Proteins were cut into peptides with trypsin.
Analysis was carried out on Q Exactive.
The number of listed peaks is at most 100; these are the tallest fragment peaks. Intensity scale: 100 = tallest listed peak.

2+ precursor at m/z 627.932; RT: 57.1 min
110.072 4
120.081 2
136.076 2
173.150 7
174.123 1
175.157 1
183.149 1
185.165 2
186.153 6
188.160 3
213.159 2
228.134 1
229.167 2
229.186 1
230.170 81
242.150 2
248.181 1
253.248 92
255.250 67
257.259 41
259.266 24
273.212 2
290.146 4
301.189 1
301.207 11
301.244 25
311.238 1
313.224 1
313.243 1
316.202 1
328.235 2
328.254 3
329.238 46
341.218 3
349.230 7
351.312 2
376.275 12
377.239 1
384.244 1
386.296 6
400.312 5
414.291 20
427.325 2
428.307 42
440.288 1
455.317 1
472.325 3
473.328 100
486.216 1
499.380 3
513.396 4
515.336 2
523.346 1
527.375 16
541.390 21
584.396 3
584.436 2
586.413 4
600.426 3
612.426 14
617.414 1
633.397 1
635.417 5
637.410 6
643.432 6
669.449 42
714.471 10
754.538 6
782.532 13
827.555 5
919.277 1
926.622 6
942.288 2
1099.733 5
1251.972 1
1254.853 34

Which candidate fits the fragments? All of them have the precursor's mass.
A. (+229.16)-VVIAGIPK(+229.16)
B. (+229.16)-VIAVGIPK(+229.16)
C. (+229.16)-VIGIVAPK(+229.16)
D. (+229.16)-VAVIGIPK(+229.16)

A: (+229.16)-VVIAGIPK(+229.16). Matched ions (b and y): 13 for A, 9 for B, 7 for C and 9 for D.

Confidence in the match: 0.99
Marked peaks: int VI-CO = 185.17; int VI = 213.16; cleaved tag = 230.17; int IAG = 242.15; a1 = 301.24; b1 = 329.24; int VIAG = 341.22; y1 = 376.28; a2 = 400.31; b2 = 428.31; y2-H2O = 455.32; y2 = 473.33; a3 = 513.40; b3 = 541.39; a4 = 584.44; y3 = 586.41; b4 = 612.43; y4 = 643.43; b5 = 669.45; y5 = 714.47; a6 = 754.54; b6 = 782.53; y6 = 827.56; y7 = 926.62; precursor = 1254.85